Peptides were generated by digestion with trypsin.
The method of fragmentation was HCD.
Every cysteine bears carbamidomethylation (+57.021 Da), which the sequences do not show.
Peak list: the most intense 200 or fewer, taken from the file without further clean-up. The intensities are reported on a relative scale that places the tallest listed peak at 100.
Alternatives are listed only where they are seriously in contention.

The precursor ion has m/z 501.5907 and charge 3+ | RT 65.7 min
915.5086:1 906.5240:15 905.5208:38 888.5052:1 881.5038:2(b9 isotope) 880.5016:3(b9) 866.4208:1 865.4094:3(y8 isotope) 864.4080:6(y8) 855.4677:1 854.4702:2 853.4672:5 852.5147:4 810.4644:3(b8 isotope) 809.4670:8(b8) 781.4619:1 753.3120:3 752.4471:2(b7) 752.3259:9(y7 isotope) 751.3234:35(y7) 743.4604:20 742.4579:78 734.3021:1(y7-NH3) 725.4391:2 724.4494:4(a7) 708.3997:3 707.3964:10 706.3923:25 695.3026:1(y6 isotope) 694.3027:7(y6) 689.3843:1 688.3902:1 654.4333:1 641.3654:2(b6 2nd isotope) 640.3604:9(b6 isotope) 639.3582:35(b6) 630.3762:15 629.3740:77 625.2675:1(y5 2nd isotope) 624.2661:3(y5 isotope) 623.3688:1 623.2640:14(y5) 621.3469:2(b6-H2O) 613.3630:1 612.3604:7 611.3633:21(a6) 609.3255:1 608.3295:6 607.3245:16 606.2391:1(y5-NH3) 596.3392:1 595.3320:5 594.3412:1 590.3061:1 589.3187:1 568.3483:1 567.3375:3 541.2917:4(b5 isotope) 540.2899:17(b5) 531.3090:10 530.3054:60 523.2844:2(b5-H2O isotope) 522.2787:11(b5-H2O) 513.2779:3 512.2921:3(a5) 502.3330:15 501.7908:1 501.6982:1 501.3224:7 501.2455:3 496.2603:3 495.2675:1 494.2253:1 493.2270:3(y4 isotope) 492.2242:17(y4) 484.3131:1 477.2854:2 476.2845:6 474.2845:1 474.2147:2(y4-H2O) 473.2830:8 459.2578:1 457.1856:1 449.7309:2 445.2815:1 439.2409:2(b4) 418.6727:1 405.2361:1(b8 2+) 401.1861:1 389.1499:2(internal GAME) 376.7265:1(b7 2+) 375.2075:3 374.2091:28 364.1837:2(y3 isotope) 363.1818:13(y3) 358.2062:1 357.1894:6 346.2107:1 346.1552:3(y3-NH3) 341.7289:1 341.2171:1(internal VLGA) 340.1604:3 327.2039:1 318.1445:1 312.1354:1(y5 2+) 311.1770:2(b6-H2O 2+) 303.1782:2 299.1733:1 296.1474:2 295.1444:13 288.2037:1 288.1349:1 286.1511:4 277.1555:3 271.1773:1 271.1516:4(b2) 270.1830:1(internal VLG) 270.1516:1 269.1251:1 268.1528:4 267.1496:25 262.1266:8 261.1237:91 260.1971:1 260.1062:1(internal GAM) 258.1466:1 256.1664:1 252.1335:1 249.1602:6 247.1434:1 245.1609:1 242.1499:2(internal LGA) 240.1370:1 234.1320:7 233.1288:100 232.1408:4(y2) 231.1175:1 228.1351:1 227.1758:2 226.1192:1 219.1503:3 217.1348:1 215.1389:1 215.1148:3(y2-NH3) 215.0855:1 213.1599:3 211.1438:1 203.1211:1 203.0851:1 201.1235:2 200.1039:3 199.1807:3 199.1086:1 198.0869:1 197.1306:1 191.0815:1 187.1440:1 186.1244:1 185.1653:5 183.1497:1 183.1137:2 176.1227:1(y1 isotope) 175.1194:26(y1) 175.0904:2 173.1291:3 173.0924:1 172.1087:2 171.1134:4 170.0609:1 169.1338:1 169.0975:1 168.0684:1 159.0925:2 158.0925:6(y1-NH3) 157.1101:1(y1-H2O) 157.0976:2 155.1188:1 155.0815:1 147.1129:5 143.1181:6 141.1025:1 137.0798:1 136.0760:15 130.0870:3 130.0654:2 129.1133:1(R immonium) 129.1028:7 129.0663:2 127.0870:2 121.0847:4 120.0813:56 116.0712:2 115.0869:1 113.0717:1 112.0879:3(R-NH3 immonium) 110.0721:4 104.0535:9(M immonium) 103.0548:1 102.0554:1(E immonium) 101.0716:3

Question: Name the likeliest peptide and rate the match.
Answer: [Carbamyl]-ARPATVLGAMEMGR - 99%

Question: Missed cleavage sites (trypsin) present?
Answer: No missed sites.

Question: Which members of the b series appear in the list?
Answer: b2, b4, b5, b6, b7, b8 and b9.

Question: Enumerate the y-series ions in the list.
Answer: y1, y2, y3, y4, y5, y6, y7 and y8.

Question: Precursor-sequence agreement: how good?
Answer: We calculate m/z 501.5904, so the error is +0.6 ppm.